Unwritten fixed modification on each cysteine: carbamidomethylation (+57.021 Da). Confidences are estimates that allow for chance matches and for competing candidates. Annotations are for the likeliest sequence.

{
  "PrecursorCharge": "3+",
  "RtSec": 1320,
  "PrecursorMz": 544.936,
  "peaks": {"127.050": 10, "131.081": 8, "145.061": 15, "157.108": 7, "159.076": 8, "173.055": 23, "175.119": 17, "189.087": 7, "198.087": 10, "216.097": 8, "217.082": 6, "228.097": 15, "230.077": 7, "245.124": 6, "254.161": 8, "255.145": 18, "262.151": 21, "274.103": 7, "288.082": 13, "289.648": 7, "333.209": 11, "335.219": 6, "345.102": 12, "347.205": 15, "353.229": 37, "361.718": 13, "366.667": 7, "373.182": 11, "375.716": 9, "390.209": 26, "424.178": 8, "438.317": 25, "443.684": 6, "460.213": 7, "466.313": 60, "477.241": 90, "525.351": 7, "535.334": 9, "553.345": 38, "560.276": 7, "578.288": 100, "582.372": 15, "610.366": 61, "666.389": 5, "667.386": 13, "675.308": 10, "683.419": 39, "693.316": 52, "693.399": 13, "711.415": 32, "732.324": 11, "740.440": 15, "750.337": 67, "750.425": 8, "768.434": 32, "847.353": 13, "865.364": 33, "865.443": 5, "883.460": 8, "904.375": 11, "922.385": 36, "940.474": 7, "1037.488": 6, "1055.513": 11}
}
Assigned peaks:
mz,ion
175.119,y1+ +R
262.151,y2+ +S
390.209,y3+ +Q
477.241,y4+ +S
578.288,y5+ +T
289.648,y5++
693.316,y6+ +D
750.337,y7+ +G
865.364,y8+ +N(deam)
922.385,y9+ +G
254.161,b2+ +RP
353.229,b3+ +V
466.313,b4+ +L
553.345,b5+ +S
610.366,b6+ +G
711.415,b7+ +T
768.434,b8+ +G
883.460,b9+ +N(deam)
1055.513,b11+ +GD
157.108,y1-H2O+
245.124,y2-NH3+
373.182,y3-NH3+
460.213,y4-NH3+
560.276,y5-H2O+
675.308,y6-H2O+
732.324,y7-H2O+
366.667,y7-H2O++
847.353,y8-H2O+
424.178,y8-H2O++
904.375,y9-H2O+
335.219,b3-H2O+
535.334,b5-H2O+
693.399,b7-H2O+
347.205,b7-H2O++
750.425,b8-H2O+
375.716,b8-H2O++
865.443,b9-H2O+
438.317,a4+
525.351,a5+
582.372,a6+
683.419,a7+
740.440,a8+
127.050,int. SG-H2O
131.081,int. GT-CO
145.061,int. SG
159.076,int. GT
173.055,int. GN(deam)
189.087,int. TS
198.087,int. SQ-H2O
216.097,int. SQ
217.082,int. DT
230.077,int. GN(deam)G
274.103,int. TGN(deam)
288.082,int. N(deam)GD
345.102,int. GN(deam)GD
Sequence: RPVLSGTGN(deam)GDTSQSR (firm, 99%)
Elemental formula: C64H109N23O27
Cleavages seen: 14 of 15
Protein: Probable ATP-dependent RNA helicase DDX4 (DDX4, Q9NQI0)
Organism: Homo sapiens
Measured neutral mass: 1631.786 Da
Stretches of unproven order: R1-P2

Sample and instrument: The sample was sourced from Homo sapiens. Conditions of this sample: clinical group: histologically normal; time: adult; material: testis; extract: basic reversed-phase peptide fractionation; method: basic reversed-phase fractionation, LTQ Orbitrap Elite; fraction: 18. The proteins underwent trypsin digestion. Fragmentation: HCD.